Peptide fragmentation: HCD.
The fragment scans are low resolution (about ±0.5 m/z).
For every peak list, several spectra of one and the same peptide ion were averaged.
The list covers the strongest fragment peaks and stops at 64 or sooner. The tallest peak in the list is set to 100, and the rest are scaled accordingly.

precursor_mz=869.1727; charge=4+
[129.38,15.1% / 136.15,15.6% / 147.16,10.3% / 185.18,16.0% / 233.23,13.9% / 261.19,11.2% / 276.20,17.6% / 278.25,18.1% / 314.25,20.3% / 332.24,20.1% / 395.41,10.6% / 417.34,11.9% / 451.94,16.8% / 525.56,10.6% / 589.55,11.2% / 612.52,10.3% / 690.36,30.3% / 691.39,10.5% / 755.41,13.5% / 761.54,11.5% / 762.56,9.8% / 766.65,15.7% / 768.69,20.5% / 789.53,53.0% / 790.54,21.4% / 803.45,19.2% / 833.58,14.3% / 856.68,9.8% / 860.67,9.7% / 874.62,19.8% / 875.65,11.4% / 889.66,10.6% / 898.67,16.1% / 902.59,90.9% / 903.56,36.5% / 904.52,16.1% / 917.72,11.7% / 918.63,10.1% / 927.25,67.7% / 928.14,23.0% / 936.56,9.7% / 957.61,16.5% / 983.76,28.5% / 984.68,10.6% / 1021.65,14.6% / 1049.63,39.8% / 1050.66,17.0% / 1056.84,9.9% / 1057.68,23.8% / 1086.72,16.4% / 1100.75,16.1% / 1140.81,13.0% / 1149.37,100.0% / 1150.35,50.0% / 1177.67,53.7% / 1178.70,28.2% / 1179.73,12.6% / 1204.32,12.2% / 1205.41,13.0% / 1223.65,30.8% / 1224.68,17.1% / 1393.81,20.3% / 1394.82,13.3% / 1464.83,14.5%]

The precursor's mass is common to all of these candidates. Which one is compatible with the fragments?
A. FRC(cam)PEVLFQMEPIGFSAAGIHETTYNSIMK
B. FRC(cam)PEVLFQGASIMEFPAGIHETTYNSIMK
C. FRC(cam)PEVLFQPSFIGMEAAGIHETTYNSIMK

C

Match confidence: firm, 99%
Peak identities:
147.16 → y1
278.25 → y2
755.41 → y6
957.61 → y8
1086.72 → y9
1223.65 → y10
1393.81 → y12
1464.83 → y13
768.69 → y14^2+
898.67 → y16^2+
927.25 → y17^2+
983.76 → y18^2+
1100.75 → y20^2+
1149.37 → y21^2+
766.65 → y21^3+
690.36 → b5
789.53 → b6
395.41 → b6^2+
902.59 → b7
451.94 → b7^2+
1049.63 → b8
525.56 → b8^2+
1177.67 → b9
589.55 → b9^2+
261.19 → y2-17
889.66 → y16-18^2+
1204.32 → y22-18^2+
276.20 → a2
1021.65 → a8
612.52 → y10^2+ or y17-18^3+
136.15 → Imm-Y
691.39 → b5 M+1
790.54 → b6 M+1
903.56 → b7 M+1
1050.66 → b8 M+1
1178.70 → b9 M+1
1224.68 → y10 M+1
1394.82 → y12 M+1